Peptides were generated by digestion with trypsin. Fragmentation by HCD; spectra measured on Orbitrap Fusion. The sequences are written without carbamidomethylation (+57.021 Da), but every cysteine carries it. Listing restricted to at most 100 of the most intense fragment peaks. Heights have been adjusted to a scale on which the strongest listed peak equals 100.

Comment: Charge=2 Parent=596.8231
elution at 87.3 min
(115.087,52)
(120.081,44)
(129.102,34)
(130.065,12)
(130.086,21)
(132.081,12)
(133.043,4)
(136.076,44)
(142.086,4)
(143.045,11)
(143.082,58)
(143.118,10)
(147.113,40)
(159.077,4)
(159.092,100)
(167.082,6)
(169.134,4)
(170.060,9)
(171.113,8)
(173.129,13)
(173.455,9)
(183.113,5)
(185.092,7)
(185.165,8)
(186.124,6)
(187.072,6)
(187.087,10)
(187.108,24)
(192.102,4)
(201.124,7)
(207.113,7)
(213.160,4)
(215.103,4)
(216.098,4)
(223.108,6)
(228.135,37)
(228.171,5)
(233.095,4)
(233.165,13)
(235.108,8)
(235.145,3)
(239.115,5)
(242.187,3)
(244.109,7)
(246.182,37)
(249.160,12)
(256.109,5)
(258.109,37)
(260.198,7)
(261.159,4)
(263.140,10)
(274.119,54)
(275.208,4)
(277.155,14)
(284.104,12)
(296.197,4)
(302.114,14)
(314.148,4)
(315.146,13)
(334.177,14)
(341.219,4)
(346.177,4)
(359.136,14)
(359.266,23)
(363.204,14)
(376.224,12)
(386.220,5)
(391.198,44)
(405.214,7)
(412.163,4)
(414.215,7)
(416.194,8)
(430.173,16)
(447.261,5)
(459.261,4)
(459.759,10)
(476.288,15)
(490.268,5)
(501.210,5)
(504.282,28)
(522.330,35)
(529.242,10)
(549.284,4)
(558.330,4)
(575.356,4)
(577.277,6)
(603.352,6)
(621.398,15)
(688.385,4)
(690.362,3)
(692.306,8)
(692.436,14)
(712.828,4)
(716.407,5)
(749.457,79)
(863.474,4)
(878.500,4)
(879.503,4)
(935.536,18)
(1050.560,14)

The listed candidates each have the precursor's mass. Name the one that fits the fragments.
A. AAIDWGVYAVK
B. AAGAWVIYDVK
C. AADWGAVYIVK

C, i.e. AADWGAVYIVK. In terms of matched b and y ions, the counts are 4 for A, 4 for B and 12 for C.

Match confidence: 99%
Ion assignments: 159.092 (immonium W); 749.457 (y7); 143.082 (b2); 274.119 (int DW-CO); 115.087 (a2); 136.076 (immonium Y); 391.198 (int GAVY); 147.113 (y1); 246.182 (y2); 228.135 (int GAV); 258.109 (b3); 522.330 (y4); 129.102 (y1-H2O); 359.266 (y3); 130.086 (y1-NH3); 935.536 (y8); 430.173 (int ADWG); 621.398 (y5); 1050.560 (y9); 692.436 (y6); 277.155 (int YI); 302.114 (int DW); 359.136 (int DWG); 334.177 (int AVY); 315.146 (int WGA); 376.224 (int VYI); 249.160 (int YI-CO); 459.759 (y8-NH3 2+); 143.118 (int AV-CO); 263.140 (int VY); 185.165 (int IV-CO); 171.113 (int AV); 244.109 (int WG); 414.215 (int WGAV); 187.072 (int AD); 447.261 (int AVYI); 501.210 (b5); 228.171 (y2-H2O); 159.077 (int AD-CO); 213.160 (int IV); 235.145 (int VY-CO)